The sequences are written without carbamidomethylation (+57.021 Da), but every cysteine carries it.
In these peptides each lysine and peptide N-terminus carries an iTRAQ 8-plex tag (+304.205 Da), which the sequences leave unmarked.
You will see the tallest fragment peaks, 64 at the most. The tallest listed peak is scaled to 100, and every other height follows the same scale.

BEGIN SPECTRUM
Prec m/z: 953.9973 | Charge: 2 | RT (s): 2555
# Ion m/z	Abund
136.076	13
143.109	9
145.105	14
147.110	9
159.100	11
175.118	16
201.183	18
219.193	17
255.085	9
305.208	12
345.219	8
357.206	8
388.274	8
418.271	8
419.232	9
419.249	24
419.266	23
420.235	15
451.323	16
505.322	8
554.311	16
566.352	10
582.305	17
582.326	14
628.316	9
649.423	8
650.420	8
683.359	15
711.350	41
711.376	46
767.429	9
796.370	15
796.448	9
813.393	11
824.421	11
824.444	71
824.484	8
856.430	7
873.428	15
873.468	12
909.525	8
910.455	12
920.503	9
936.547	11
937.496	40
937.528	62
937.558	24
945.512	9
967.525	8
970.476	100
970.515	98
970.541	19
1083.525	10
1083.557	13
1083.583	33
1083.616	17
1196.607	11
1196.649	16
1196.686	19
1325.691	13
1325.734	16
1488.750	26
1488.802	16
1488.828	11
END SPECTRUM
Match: NYEIIPPMNWGIR
Confidence in the match: near certain
Next best: none
Modified residues: only the fixed ones; Precursor mass error: -14.5 ppm; Cleavages seen: 8 of 12; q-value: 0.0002; Precursor neutral mass: 1905.980 Da; Residues whose order the peaks leave open: P7-W10, G11-I12
Peak labels: 136.076 (Imm-Y), 175.118 (y1), 305.208 (intact tag), 345.219 (y3), 419.249 (b1), 554.311 (a2), 582.326 (b2), 628.316 (y5-NH3), 683.359 (a3), 711.350 (b3), 796.448 (a4), 824.444 (b4), 856.430 (y7-NH3), 873.428 (y7), 909.525 (a5), 920.503 (b5-NH3), 937.528 (b5), 945.512 (precursor-NH3^2), 970.476 (y8), 1083.583 (y9), 1196.649 (y10), 1325.691 (y11), 1488.750 (y12)

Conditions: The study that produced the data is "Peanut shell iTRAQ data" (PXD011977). organism=Arachis hypogaea. Conditions of this sample: run type: fraction series; material: shell; extract: high-pH reversed-phase peptide fraction; itraq channels: mixed treatment conditions. The digestion used trypsin. Instrument: TripleTOF 5600.